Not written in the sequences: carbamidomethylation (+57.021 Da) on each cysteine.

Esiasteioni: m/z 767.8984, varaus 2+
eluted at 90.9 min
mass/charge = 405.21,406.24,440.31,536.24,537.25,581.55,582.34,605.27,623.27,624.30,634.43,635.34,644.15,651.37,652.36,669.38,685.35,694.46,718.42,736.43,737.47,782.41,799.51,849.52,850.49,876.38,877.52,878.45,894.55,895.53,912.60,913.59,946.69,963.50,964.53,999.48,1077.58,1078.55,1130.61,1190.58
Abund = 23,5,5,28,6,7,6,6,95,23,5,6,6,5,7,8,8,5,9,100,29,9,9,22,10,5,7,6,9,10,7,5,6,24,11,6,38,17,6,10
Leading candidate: VGSTLNNILSMRTE
Assignment confidence: confident
Other contenders: none
Modifications: none
Precursor mass error: +0.1 ppm
Matched intensity: 87%
Protein: Cell division control protein 15 (cdc15, Q09822)
Location: 82-95
Precursor neutral mass: 1533.782 Da
Order not fixed by the main ion series: V1-T4, R12-E14
Annotation: 405.21: y3, 406.24: y3 M+1, 440.31: b5-H2O, 536.24: y4, 537.25: y4 M+1, 605.27: y5-H2O, 623.27: y5, 624.30: y5 M+1, 669.38: b7-NH3, 718.42: y6-H2O or y13++, 736.43: y6, 737.47: y6 M+1, 782.41: b8-NH3, 799.51: b8, 849.52: y7, 850.49: y7 M+1, 894.55: b9-H2O, 895.53: b9-NH3, 912.60: b9, 913.59: b9 M+1, 963.50: y8, 964.53: y8 M+1, 999.48: b10, 1077.58: y9, 1078.55: y9 M+1, 1130.61: b11, 1190.58: y10

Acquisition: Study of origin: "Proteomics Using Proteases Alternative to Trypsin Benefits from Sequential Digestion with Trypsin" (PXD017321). Source organism: Schizosaccharomyces pombe OY26. Experimental condition: strain: oy26; material: whole cell lysate; extract: in-gel digest with GluC. Proteins were cut into peptides with Glu-C. Which instrument and fragmentation? LTQ Orbitrap Elite and CID. Fragment masses are of low resolution, good to about 0.5 m/z.